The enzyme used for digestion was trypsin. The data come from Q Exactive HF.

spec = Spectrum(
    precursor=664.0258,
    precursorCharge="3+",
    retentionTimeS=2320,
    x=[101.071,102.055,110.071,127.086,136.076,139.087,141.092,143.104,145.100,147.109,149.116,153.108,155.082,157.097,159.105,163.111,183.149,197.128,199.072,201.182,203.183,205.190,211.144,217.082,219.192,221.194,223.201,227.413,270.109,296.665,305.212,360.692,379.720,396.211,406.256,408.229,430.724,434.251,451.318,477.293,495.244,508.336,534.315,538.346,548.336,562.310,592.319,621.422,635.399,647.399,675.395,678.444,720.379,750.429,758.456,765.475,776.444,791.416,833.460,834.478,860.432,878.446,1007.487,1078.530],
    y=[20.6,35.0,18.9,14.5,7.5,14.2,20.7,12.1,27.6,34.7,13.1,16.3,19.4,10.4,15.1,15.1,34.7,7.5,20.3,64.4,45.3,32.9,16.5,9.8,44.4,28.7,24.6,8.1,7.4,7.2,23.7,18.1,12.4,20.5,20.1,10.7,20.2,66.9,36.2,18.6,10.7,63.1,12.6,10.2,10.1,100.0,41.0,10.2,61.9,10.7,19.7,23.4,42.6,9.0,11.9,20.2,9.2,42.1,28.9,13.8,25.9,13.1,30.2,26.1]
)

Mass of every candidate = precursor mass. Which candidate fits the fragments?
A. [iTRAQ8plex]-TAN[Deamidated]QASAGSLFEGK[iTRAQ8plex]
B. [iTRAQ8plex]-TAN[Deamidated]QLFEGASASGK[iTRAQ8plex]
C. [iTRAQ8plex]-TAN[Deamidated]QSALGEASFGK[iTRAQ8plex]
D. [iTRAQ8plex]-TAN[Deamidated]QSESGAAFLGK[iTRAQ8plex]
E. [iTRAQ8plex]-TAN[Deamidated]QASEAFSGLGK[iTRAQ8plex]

E; [iTRAQ8plex]-TAN[Deamidated]QASEAFSGLGK[iTRAQ8plex]. Match counts for b and y ions: 8 for A, 7 for B, 7 for C, 7 for D and 13 for E.

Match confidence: 99%
Peaks accounted for: y1 451.318, y2 508.336, y3 621.422, y4 678.444, y5 765.475, b1 406.256, b2 477.293, b3 592.319, b4 720.379, b5 791.416, b6 878.446, b7 1007.487, b8 1078.530, b6-H2O 860.432, Imm-Q 101.071, Imm-E 102.055, cleaved tag 305.212